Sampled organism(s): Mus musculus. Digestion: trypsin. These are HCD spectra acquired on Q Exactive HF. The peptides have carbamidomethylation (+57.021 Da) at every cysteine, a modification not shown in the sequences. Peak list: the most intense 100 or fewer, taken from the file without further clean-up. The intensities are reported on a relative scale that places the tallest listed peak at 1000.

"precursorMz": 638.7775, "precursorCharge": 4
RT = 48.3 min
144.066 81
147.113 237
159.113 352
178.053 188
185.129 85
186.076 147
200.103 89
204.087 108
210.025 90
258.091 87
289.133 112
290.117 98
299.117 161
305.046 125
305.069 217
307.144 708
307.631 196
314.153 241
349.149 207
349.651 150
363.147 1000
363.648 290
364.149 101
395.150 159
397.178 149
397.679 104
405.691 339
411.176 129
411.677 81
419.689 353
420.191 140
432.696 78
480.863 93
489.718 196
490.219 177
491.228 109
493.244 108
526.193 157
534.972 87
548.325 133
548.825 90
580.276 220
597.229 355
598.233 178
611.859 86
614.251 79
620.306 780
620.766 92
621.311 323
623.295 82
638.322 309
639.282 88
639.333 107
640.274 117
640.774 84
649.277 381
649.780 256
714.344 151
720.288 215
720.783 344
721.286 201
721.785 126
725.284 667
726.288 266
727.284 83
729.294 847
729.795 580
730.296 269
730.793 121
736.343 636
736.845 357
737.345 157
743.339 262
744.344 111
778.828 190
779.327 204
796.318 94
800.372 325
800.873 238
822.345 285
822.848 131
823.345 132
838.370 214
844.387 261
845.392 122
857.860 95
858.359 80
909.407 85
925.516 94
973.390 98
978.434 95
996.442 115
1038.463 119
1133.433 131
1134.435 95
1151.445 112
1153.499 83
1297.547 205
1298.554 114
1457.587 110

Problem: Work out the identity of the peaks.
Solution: [(147.113, "y1 +K"), (307.144, "y2 +C"), (493.244, "y4 +SV"), (580.276, "y5 +S"), (743.339, "y6 +Y"), (844.387, "y7 +T"), (1038.463, "y9 +GH"), (1153.499, "y10 +D"), (620.766, "y11²⁺ +S"), (1297.547, "y12 +G"), (649.277, "y12²⁺"), (1457.587, "y13 +C"), (729.294, "y13²⁺"), (778.828, "y14²⁺ +V"), (822.345, "y15²⁺ +S"), (857.860, "y16²⁺ +A"), (978.434, "y18²⁺ +QL"), (258.091, "b2 +PC"), (395.150, "b3 +H"), (526.193, "b4 +M"), (597.229, "b5 +A"), (299.117, "b5²⁺"), (725.284, "b6 +Q"), (363.147, "b6²⁺"), (838.370, "b7 +L"), (419.689, "b7²⁺"), (909.407, "b8 +A"), (996.442, "b9 +S"), (289.133, "y2-H2O"), (290.117, "y2-NH3"), (720.288, "y13-H2O²⁺"), (720.783, "y13-NH3²⁺"), (411.176, "b7-NH3²⁺"), (489.718, "b9-H2O²⁺"), (185.129, "internal LA"), (200.103, "internal AQ"), (363.648, "b6²⁺ isotope"), (364.149, "b6²⁺ 2nd isotope"), (411.677, "b7-NH3²⁺ isotope"), (420.191, "b7²⁺ isotope"), (490.219, "b9-H2O²⁺ isotope"), (598.233, "b5 isotope"), (649.780, "y12²⁺ isotope"), (721.286, "y13-NH3²⁺ isotope"), (721.785, "y13-NH3²⁺ 2nd isotope"), (726.288, "b6 isotope"), (729.795, "y13²⁺ isotope"), (730.296, "y13²⁺ 2nd isotope"), (730.793, "y13²⁺ 3rd isotope"), (744.344, "y6 isotope"), (779.327, "y14²⁺ isotope"), (822.848, "y15²⁺ isotope"), (823.345, "y15²⁺ 2nd isotope"), (845.392, "y7 isotope"), (858.359, "y16²⁺ isotope"), (1298.554, "y12 isotope")]

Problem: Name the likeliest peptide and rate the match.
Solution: PCHMAQLASVCGSDGHTYSSVCK (prob. 99%)

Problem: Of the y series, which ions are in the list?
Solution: y1, y2, y4, y5, y6, y7, y9, y10, y11, y12, y13, y14, y15, y16 and y18.

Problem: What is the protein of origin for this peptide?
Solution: Testican-2 (Spock2, Q9ER58), residues 138 to 160.

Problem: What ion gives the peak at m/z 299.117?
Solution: You are looking at b5²⁺ at m/z 299.117, which corresponds to the first 5 residues (PCHMA), charge 2+.

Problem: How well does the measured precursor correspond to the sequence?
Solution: The error is +3.8 ppm, given a calculated m/z of 638.7751.